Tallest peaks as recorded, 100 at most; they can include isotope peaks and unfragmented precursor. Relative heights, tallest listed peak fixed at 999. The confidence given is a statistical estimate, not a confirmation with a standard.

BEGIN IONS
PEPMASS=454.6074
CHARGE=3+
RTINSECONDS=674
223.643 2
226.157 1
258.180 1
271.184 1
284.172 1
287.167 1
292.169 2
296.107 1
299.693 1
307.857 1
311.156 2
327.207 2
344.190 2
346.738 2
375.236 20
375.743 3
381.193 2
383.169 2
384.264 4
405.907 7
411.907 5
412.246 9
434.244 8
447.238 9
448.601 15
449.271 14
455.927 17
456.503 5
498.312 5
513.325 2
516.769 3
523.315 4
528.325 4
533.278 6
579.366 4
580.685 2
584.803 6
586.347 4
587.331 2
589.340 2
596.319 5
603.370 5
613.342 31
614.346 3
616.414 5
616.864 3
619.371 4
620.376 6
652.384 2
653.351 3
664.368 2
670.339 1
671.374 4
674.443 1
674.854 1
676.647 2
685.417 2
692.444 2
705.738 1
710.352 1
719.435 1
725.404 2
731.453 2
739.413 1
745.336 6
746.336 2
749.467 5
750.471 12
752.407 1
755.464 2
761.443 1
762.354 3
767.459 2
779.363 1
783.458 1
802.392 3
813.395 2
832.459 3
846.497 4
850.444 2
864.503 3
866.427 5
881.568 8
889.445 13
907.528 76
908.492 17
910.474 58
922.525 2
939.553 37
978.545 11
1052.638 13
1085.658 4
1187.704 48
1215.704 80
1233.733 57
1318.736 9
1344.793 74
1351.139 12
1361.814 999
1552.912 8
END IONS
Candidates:
* RVKGGDGIRIYK: probable
Modifications: none; Mass error: +4.7 ppm; Intensity explained: 70%; Bond coverage: 8 of 11; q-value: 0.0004; Protein: LIM and cysteine-rich domains protein 1 (LMCD1, Q9NZU5); Taxon: Homo sapiens; Precursor neutral mass: 1360.800 Da
What each peak is: y4 = 579.366; y5 = 692.444; y6 = 749.467; y6^2 = 375.236; y7 = 864.503; y9 = 978.545; b5 = 498.312; b6 = 613.342; b8 = 783.458; b9 = 939.553; b10 = 1052.638; b11 = 1215.704; y2-H2O = 292.169; y7-H2O = 846.497; y11-H2O = 1187.704; b6-NH3 = 596.319; b7-NH3 = 653.351; b9-NH3 = 922.525; a8 = 755.464; parent-H2O^3 = 448.601; parent = 1361.814; y6^2 iso1 = 375.743; b6 iso1 = 614.346

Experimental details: Organism of origin: Homo sapiens. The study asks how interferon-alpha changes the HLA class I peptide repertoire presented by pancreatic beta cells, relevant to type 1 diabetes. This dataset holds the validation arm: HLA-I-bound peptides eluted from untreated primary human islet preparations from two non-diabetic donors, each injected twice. Experimental condition: material: pancreatic islets; clinical group: non-diabetic donor; treatment: none (untreated); extract: HLA class I-bound peptides (W6/32 immunoprecipitation). The peptides were not produced by a protease digestion step. Acquisition was done on timsTOF SCP.